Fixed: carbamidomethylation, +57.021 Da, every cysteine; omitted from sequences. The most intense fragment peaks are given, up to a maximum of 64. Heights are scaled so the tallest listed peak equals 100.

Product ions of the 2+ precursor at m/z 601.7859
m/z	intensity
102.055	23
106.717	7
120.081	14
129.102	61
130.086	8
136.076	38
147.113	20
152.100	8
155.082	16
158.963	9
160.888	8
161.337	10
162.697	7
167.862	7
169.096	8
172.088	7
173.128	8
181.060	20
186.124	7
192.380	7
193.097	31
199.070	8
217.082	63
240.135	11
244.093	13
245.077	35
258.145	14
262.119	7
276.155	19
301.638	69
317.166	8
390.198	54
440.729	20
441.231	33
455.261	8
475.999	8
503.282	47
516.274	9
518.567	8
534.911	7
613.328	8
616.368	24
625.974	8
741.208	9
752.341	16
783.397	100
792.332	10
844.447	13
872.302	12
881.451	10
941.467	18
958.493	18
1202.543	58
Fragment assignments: 147.113 is y1 | 276.155 is y2 | 390.198 is y3 | 503.282 is y4 | 616.368 is y5 | 844.447 is y7 | 958.493 is y8 | 245.077 is b2 | 129.102 is y1-H2O | 130.086 is y1-NH3 | 258.145 is y2-H2O | 941.467 is y8-NH3 | 217.082 is a2 | 455.261 is int NNLL | 102.055 is immonium E
Plausible peptides:
1. DENNNLLNEK | high
Modifications: none; Formula: C48H79N15O21; Monoisotopic mass: 1201.5575 Da; Cleavages seen: 7 of 9; Residues the ladder does not order: D1-E2

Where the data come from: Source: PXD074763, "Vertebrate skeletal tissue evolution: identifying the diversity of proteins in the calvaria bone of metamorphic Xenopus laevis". The sample was obtained from Xenopus laevis. Conditions of this sample: material: calvaria bone (frontoparietal); time: stage NF60 (metamorphic tadpole). The peptides result from digestion with trypsin. Instrument: Q Exactive HF-X. Processing: isotope clusters collapsed and converted to charge 1; other peaks left as measured.